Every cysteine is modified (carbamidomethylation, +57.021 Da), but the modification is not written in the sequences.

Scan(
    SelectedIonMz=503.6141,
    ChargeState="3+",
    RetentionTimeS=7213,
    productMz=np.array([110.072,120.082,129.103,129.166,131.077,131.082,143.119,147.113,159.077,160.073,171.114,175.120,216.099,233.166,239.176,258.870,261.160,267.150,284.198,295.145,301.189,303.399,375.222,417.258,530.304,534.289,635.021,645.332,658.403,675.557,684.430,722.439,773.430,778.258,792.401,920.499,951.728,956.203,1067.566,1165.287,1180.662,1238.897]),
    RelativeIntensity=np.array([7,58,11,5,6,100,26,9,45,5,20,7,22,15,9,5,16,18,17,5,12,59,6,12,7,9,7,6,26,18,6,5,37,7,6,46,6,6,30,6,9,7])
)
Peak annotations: y1 (147.113) | y3 (417.258) | y5 (658.403) | y6 (773.430) | y7 (920.499) | y8 (1067.566) | y8++ (534.289) | y9 (1180.662) | b2 (159.077) | b3 (216.099) | y1-H2O (129.103) | a2 (131.082) | int GL-CO (143.119) | int GL (171.114) | int LF-CO (233.166) | int LF (261.160) | int FF-CO (267.150) | int GLL (284.198) | int FF (295.145) | immonium F (120.082)
Proposed peptides:
* SAGLLFFDQINRK (0.99)
Chemical formula: C69H109N19O19
Theoretical neutral mass: 1507.8147 Da
Share of listed intensity explained: 72%
Cleavages seen: 9 of 12
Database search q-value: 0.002
Protein's organism: Drosophila melanogaster

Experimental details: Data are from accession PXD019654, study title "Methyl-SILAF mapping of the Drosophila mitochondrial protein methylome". Origin (species): Drosophila melanogaster. Proteins were subjected to digestion with trypsin. Fragmentation method: HCD.